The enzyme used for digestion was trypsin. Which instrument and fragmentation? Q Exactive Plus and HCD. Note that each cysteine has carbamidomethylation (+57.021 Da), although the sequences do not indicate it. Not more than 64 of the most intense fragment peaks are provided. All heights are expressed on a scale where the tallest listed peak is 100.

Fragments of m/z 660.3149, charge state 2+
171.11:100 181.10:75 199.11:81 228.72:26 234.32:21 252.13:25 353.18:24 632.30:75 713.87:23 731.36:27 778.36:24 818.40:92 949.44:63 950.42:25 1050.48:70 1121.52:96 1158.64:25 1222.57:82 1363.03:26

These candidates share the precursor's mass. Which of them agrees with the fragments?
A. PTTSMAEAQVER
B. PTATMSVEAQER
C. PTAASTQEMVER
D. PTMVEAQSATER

B = PTATMSVEAQER. The b and y ion matches total 4 for A, 8 for B, 4 for C and 3 for D.

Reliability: 0.98
Annotated peaks:
171.11,a2
181.10,b2-H2O
199.11,b2
252.13,b3-H2O
353.18,b4-H2O
632.30,y5
731.36,y6
818.40,y7
949.44,y8
1050.48,y9
1121.52,y10
1222.57,y11